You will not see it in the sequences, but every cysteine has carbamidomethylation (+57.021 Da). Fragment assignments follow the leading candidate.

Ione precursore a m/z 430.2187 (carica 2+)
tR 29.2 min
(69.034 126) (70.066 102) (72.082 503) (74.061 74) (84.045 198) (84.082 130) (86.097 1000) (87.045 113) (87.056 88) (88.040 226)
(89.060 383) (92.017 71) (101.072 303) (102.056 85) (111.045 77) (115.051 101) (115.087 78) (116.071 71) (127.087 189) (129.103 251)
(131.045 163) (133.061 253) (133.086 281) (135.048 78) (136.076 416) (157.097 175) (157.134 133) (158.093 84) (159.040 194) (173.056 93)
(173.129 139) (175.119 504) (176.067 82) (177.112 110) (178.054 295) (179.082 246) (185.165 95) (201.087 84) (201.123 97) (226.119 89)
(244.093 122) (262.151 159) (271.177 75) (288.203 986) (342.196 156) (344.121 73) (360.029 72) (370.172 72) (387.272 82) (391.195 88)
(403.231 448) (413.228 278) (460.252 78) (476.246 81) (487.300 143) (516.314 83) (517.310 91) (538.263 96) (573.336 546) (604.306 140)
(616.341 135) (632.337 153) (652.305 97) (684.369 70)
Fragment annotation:
86.097  Imm-L/I
288.203  y2+
573.336  y5+
175.119  y1+
403.231  y3+
101.072  Imm-Q
88.040  Imm-D
84.045  Imm-Q-NH3
159.040  b1+
131.045  a1+
342.196  y6-H2O++
158.093  y1-NH3+
516.314  y4+
271.177  y2-NH3+
344.121  b3+
684.369  y6-NH3+
Interpretation: [Carbamyl]-DQGIDLR, probability 0.90
Calculated monoisotopic mass: 858.4195 Da
Precursor mass error: +3.8 ppm
Intensity explained: 42%
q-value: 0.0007
Protein's organism: Candidatus Nitrospira
Neutral mass: 858.423 Da
Residues the ladder does not order: none

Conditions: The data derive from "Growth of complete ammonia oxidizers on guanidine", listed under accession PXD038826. In terms of species, the sample is from Candidatus Nitrospira inopinata. Protein cleavage by trypsin. Acquisition: HCD on Q Exactive HF.